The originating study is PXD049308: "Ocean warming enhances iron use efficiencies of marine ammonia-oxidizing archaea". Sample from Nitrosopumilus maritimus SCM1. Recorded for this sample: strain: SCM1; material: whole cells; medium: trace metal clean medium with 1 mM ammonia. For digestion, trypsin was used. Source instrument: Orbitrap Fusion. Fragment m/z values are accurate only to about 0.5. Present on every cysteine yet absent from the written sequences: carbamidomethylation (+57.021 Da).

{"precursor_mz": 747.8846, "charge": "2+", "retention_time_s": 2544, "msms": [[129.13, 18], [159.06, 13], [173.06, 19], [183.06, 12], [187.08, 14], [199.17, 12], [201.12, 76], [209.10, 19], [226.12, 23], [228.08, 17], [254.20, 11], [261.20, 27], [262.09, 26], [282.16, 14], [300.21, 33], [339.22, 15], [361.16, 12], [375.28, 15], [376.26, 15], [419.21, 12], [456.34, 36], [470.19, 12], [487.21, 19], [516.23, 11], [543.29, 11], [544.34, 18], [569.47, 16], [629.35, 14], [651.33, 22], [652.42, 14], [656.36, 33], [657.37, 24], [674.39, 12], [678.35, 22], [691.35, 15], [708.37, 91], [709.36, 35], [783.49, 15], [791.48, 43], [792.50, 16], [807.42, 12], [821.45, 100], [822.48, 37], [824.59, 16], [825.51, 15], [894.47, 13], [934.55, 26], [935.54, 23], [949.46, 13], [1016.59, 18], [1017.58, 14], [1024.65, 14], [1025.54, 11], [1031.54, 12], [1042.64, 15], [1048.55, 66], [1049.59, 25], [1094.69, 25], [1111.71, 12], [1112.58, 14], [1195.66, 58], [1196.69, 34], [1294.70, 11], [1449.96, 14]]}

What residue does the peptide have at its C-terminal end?
Lysine (K)

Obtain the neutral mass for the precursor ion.
Neutral mass = 2 × (m/z − 1.00728) = 1493.755 Da.

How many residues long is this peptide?
13 residues long.

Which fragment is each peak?
ion	m/z
y7	821.45
y6	708.37
b2	201.12
y9	1048.55
y10	1195.66
y7 M+1	822.48
y6 M+1	709.36
y10 M+1	1196.69
b6-H2O	656.36
b3	300.21
y2	261.20
y8	934.55
y9 M+1	1049.59
y5	651.33
y4-NH3	487.21
a2	173.06
b5-NH3	544.34
y1-H2O	129.13
y3	376.26
y6-NH3	691.35
b3-H2O	282.16
y9-NH3	1031.54
a4	419.21
b6	674.39
b2-H2O	183.06
y11	1294.70
b5-H2O	543.29

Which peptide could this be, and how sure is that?
EAVFNILGFQDNK (99%)

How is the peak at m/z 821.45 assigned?
m/z 821.45 represents y7, namely the last 7 residues (LGFQDNK), charge 1+.